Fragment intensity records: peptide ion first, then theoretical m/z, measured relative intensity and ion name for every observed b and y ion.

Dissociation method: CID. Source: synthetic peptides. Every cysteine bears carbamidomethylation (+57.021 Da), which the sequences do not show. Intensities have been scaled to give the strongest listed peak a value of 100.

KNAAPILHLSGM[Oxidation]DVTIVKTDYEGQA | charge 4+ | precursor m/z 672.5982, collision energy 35
1299.6653; 1 b24++
1235.6360; 1 b23++
1224.6107; 3 y11
1187.6016; 1 y22++
1142.6039; 2 b21++
1123.5630; 2 y10
1103.5566; 1 y20++
1102.6367; 2 b11
1045.6152; 1 b10
1010.4789; 9 y9
1003.5588; 1 b19++
990.4726; 2 y18++
958.5833; 16 b9
953.0350; 4 b18++
911.4105; 13 y8
888.9875; 100 b17++
866.7792; 39 b24+++
865.4011; 3 y16++
845.4992; 3 b8
839.4532; 58 b16++
824.0931; 39 b23+++
821.8851; 4 y15++
815.7492; 13 y23+++
793.3743; 6 y14++
783.3156; 65 y7
782.9113; 65 b15++
768.3911; 4 y21+++
762.0717; 30 b21+++
736.0402; 9 y20+++
732.3874; 55 b14++
707.7173; 50 b20+++
698.3455; 4 y19+++
682.8532; 17 b13++
682.2679; 6 y6
662.3432; 7 y12++
660.6508; 12 y18+++
625.3397; 11 b12++
595.3562; 4 b6
592.9941; 47 b17+++
567.2409; 9 y5
562.2852; 8 y10++
559.9713; 24 b16+++
551.8220; 5 b11++
523.3113; 25 b10++
522.2766; 28 b15+++
488.5940; 17 b14+++
482.2722; 3 b5
479.7953; 32 b9++
456.2089; 7 y8++
455.5712; 5 b13+++
423.2532; 3 b8++
417.2289; 3 b12+++
404.1776; 9 y4
385.2194; 2 b4
368.2171; 2 b11+++
349.2100; 1 b10+++
320.1993; 1 b9+++
314.1823; 1 b3
298.1818; 1 b6++
282.5046; 1 b8+++
275.1350; 5 y3
243.1452; 1 b2
218.1135; 2 y2
193.1133; 1 b4++

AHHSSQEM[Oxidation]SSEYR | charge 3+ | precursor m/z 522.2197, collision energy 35
917.3669; 9 y7
788.3243; 23 y6
777.3275; 14 b7
695.7700; 5 b12++
678.7779; 10 y11++
648.2849; 11 b6
641.2889; 74 y5
614.2384; 15 b11++
610.2484; 9 y10++
554.2569; 26 y4
523.2164; 5 y8++
506.2011; 42 b9++
467.2249; 26 y3
462.6851; 100 b8++
459.1871; 9 y7++
433.1942; 3 b4
394.6658; 17 y6++
389.1674; 28 b7++
346.1622; 7 b3
338.1823; 44 y2
321.1481; 2 y5++
260.6168; 1 b5++
209.1033; 8 b2
175.1190; 6 y1

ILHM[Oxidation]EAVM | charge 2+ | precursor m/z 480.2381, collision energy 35
846.3848; 4 y7
810.4178; 100 b7
733.3008; 6 y6
711.3494; 22 b6
640.3123; 5 b5
511.2697; 1 b4
449.2065; 19 y4
405.7126; 35 b7++
367.1540; 7 y6++
364.2343; 5 b3
356.1783; 10 b6++
320.1638; 1 y3
256.1385; 2 b4++
249.1267; 22 y2
227.1754; 5 b2
150.0583; 16 y1

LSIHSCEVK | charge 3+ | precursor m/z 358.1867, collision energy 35
827.3716; 1 b7
759.3454; 1 y6
698.3290; 1 b6
622.2865; 3 y5
538.2984; 1 b5
535.2545; 1 y4
480.2344; 100 y8++
451.2664; 1 b4
436.7184; 49 y7++
414.1895; 8 b7++
380.1763; 8 y6++
375.2238; 1 y3
349.6682; 2 b6++
311.6469; 3 y5++
269.6528; 1 b5++
268.1309; 1 y4++
246.1812; 10 y2
226.1368; 2 b4++
201.1234; 7 b2
188.1155; 1 y3++
147.1128; 1 y1

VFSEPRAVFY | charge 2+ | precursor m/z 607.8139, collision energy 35
1115.5520; 3 y9
1033.5465; 41 b9
968.4836; 100 y8
886.4781; 64 b8
881.4516; 10 y7
787.4097; 6 b7
752.4090; 57 y6
716.3726; 3 b6
655.3562; 2 y5
560.2715; 1 b5
558.2797; 9 y9++
517.2769; 41 b9++
499.2551; 2 y4
484.7455; 7 y8++
463.2187; 15 b4
443.7427; 4 b8++
441.2294; 1 y7++
428.2180; 1 y3
394.2085; 1 b7++
376.7081; 1 y6++
334.1761; 7 b3
329.1496; 47 y2
328.1818; 1 y5++
247.1441; 26 b2
182.0812; 8 y1

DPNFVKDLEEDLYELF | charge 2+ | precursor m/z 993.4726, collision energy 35
1707.7748; 4 b14
1578.7322; 8 b13
1512.7468; 3 y12
1415.6689; 19 b12
1413.6783; 4 y11
1302.5848; 9 b11
1285.5835; 1 y10
1187.5579; 10 b10
1170.5565; 1 y9
1058.5153; 10 b9
1057.4724; 3 y8
935.9591; 2 y15++
929.4727; 21 b8
928.4299; 7 y7
910.9331; 100 b15++
887.4327; 5 y14++
854.3911; 59 b14++
830.4113; 15 y13++
816.3887; 32 b7
799.3873; 3 y6
789.8698; 17 b13++
708.3381; 4 b12++
707.3428; 1 y11++
701.3617; 6 b6
684.3603; 1 y5
594.2826; 2 b10++
573.2667; 8 b5
571.2762; 1 y4
474.1983; 1 b4
465.2400; 1 b8++
408.2129; 1 y3
327.1299; 1 b3
279.1703; 1 y2

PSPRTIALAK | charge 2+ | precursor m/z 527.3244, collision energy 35
956.5887; 5 y9
907.5359; 100 b9
869.5567; 24 y8
836.4988; 76 b8
772.5040; 1 y7
723.4148; 45 b7
652.3777; 17 b6
616.4028; 4 y6
539.2936; 4 b5
515.3552; 5 y5
478.7980; 17 y9++
454.2716; 8 b9++
438.2459; 4 b4
435.2820; 48 y8++
418.7531; 15 b8++
402.2711; 9 y4
386.7556; 1 y7++
362.2110; 12 b7++
331.2340; 10 y3
326.6925; 5 b6++
282.1448; 1 b3
270.1505; 1 b5++
258.1812; 1 y5++
218.1499; 23 y2
185.0921; 7 b2
147.1128; 1 y1

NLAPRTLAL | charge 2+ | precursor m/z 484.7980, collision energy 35
854.5458; 1 y8
837.4941; 7 b8
766.4570; 7 b7
741.4617; 67 y7
670.4246; 100 y6
653.3729; 1 b6
573.3719; 1 y5
552.3253; 1 b5
427.7766; 5 y8++
419.2507; 18 b8++
417.2708; 1 y4
396.2242; 1 b4
383.7321; 2 b7++
371.2345; 4 y7++
335.7159; 1 y6++
327.1901; 1 b6++
316.2231; 1 y3
299.1714; 45 b3
287.1896; 1 y5++
228.1343; 55 b2
203.1390; 4 y2

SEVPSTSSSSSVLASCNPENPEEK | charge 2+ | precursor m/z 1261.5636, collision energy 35
1921.8444; 2 y18
1906.8335; 4 b19
1834.8124; 4 y17
1777.7909; 1 b18
1747.7803; 6 y16
1680.7382; 9 b17
1573.7163; 6 y14
1566.6952; 3 b16
1486.6842; 4 y13
1387.6158; 27 y12
1319.6326; 10 b14
1274.5317; 19 y11
1248.5955; 5 b13
1203.4946; 43 y10
1135.5114; 8 b12
1116.4626; 7 y9
1103.9921; 100 y21++
1036.4429; 2 b11
1011.9496; 1 y19++
956.4319; 7 y8
949.4109; 1 b10
917.9098; 2 y17++
874.3938; 1 y16++
862.3788; 1 b9
842.3890; 25 y7
787.3618; 1 y14++
775.3469; 1 b8
745.3363; 1 y6
743.8458; 1 y13++
688.3148; 4 b7
616.2937; 3 y5
601.2828; 1 b6
502.2508; 10 y4
500.2351; 2 b5